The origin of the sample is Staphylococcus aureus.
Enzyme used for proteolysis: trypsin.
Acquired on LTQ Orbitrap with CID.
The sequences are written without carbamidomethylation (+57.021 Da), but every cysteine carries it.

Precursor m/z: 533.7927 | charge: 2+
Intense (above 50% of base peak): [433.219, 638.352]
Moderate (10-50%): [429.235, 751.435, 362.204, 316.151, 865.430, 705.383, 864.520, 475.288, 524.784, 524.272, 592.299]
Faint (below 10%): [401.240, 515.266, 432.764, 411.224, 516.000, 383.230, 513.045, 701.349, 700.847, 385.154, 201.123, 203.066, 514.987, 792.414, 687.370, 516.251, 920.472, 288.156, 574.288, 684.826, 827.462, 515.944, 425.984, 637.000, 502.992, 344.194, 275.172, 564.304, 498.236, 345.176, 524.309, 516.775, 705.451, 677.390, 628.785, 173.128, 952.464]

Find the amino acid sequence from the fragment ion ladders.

Precursor neutral mass is 1065.571 Da (m/z 533.7927, charge state 2+).

y series, read from the C-terminus, beginning at water plus a proton (19.018):
y2 275.172: +256.154 = a gap that fits K + Q (order open)
y3 362.204: +87.032 = S
y4 475.288: +113.084 = L/I
y5 638.352: +163.064 = Y
y6 751.435: +113.083 = L/I
y7 864.520: +113.085 = L/I
Step from the last y ion to MH+: 202.06 = a gap that fits A + M, or D + S (order open)

Reading from the N-terminal end, the b series starts at a proton (1.007):
b2 203.066: +202.059 = a gap that fits A + M, or D + S (order open)
b3 316.151: +113.085 = L/I
b4 429.235: +113.084 = L/I
b5 592.299: +163.064 = Y
b6 705.383: +113.084 = L/I
b7 792.414: +87.031 = S
b8 920.472: +128.058 = Q
Subtracting water and the last b ion from MH+: 128.10 = K

These steps get as far as (202.059 Da)LLYLSQK, leaving the gaps open. L is written for L/I.

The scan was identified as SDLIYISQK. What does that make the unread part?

The gap of 202.059 is SD, calculated 202.059.
Calculated mass 1065.571 Da; observed 1065.571 Da.

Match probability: 99%
Annotated peaks: 173.128 (int(IS-CO)) | 201.123 (int(IS)) | 203.066 (b2) | 275.172 (y2) | 288.156 (a3) | 316.151 (b3) | 344.194 (y3-H2O) | 345.176 (y3-NH3) | 362.204 (y3) | 401.240 (a4) | 411.224 (b4-H2O) | 429.235 (b4) | 432.764 (y7(2+)) | 475.288 (y4) | 524.784 (p-H2O(2+)) | 564.304 (a5) | 574.288 (b5-H2O) | 592.299 (b5) | 638.352 (y5) | 677.390 (a6) | 687.370 (b6-H2O) | 705.383 (b6) | 751.435 (y6) | 792.414 (b7) | 864.520 (y7) | 920.472 (b8)